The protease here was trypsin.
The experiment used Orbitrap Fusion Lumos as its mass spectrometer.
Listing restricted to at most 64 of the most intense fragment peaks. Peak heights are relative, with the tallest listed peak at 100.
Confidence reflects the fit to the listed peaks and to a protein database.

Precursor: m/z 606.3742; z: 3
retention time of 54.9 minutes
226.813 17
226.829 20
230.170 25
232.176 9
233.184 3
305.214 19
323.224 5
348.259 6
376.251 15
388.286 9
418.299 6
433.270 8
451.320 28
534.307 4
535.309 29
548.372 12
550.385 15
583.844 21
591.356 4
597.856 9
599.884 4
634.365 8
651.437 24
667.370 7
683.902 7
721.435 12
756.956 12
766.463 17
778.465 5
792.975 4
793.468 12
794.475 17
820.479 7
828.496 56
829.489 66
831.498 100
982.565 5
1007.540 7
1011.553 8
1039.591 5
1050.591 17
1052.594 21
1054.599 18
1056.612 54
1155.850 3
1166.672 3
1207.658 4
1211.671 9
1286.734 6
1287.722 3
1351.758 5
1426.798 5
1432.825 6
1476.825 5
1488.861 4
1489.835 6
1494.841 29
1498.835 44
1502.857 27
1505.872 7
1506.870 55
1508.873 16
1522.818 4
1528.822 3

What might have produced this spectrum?
- (tmtpro)-AGWK(tmtpro)DTVK(tmtpro) (confidence 99%)

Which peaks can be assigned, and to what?
y1 (451.320); y2 (550.385); y3 (651.437); y4 (766.463); y5(2+) (599.884); y7(2+) (721.435); b1 (376.251); b2 (433.270); b5 (1166.672); b5(2+) (583.844); b6(2+) (634.365); b7(2+) (683.902); a1 (348.259); a3 (591.356); intact tag (305.214)

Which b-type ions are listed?
b1, b2, b5, b6 and b7.

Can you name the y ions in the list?
y1, y2, y3, y4, y5 and y7.

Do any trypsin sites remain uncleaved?
Cleavage did not occur after K4; the total is 1.

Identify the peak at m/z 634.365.
The ion observed at m/z 634.365 is b6(2+). It represents the first 6 residues (AGWKDT), charge 2+.